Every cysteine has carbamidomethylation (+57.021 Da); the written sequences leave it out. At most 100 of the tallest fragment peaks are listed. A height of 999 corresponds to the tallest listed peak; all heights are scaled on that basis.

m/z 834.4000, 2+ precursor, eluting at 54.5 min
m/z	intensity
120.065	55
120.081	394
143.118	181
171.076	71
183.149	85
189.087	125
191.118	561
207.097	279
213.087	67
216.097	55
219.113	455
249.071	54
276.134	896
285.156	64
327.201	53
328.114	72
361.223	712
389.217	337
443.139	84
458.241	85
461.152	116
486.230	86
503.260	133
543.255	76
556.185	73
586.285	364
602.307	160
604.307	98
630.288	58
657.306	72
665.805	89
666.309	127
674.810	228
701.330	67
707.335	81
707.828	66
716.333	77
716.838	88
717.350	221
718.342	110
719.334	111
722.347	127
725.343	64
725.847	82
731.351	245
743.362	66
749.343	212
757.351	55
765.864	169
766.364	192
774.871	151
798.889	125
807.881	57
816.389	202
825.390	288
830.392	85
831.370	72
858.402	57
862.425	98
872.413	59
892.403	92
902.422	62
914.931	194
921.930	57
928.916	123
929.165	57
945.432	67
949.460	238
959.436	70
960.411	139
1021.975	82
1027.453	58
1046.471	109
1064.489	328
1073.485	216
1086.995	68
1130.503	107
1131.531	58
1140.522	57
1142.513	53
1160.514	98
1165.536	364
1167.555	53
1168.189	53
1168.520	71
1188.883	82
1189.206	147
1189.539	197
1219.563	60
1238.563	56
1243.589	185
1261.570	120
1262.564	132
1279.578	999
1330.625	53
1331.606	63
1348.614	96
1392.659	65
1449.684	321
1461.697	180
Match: AFGINTDSLYHELST 99%
Modifications: none
Chemical formula: C74H110N18O26
Calculated mass: 1666.7839 Da
Backbone bonds with an ion: 13 of 14
Protein match: C-Jun-amino-terminal kinase-interacting protein 3 (MAPK8IP3, Q9UPT6)
Location: 374-388
Peak assignments: {"120.065": "y1+", "120.081": "imm F", "189.087": "y2-H2O+", "191.118": "a2+", "207.097": "y2+", "216.097": "int. NT", "219.113": "b2+", "276.134": "b3+", "285.156": "int. GIN", "361.223": "a4+", "389.217": "b4+", "486.230": "b5-NH3+", "503.260": "b5+", "543.255": "int. LYHE", "586.285": "y5+", "604.307": "b6+", "665.805": "b12-H2O++", "666.309": "b12-H2O++ isotope", "674.810": "b12++", "701.330": "b7-H2O+", "716.333": "y13-H2O++", "716.838": "y13-NH3++", "719.334": "b7+", "722.347": "b13-H2O++", "725.343": "y13++", "725.847": "y13++ isotope", "731.351": "b13++", "749.343": "y6+", "765.864": "b14-H2O++", "766.364": "b14-H2O++ isotope", "774.871": "b14++", "825.390": "precursor-H2O++", "862.425": "y7+", "902.422": "b9-NH3+", "949.460": "y8+", "1046.471": "y9-H2O+", "1064.489": "y9+", "1165.536": "y10+", "1219.563": "b11+", "1261.570": "y11-H2O+", "1262.564": "y11-H2O+ isotope", "1279.578": "y11+", "1348.614": "b12+", "1392.659": "y12+", "1449.684": "y13+", "1461.697": "b13+"}

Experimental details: In terms of species, the sample is from Homo sapiens. Fragmentation: HCD.